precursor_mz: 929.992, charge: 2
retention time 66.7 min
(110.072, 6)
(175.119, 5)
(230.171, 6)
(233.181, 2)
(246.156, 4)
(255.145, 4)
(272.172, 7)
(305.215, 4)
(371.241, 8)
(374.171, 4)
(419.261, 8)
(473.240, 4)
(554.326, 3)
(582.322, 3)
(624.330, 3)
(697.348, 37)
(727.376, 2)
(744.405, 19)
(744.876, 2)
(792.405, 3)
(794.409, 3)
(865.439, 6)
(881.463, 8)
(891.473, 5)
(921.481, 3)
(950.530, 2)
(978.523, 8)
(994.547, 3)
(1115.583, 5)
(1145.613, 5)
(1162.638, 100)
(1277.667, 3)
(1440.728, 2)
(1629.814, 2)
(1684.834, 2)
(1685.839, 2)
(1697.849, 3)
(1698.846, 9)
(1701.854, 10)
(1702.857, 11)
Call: (tmtpro)-NYDPALHPFEVPR
How sure: confident, 99%
Other possibilities: none
Calculated monoisotopic mass: 1857.9698 Da | Cleavages seen: 9 of 12 | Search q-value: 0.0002 | Taxon: Homo sapiens | Stretches of unproven order: P4-A5, P8-E10
Peak assignments: 175.119 [y1], 272.172 [y2], 371.241 [y3], 744.405 [y6], 881.463 [y7], 994.547 [y8], 1162.638 [y10], 1277.667 [y11], 1440.728 [y12], 419.261 [b1], 582.322 [b2], 697.348 [b3], 865.439 [b5], 978.523 [b6], 1115.583 [b7], 744.876 [b10^2+], 255.145 [y2-NH3], 727.376 [y6-NH3], 1145.613 [y10-NH3], 554.326 [a2], 950.530 [a6], 921.481 [precursor-NH3^2+], 374.171 [int PFE], 473.240 [int PFEV], 110.072 [imm H], 305.215 [cleaved tag]

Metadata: Sample details: organism: Homo sapiens; influenza A virus; strain: A549; material: cells; fraction: F13. Protease: trypsin. These are HCD spectra.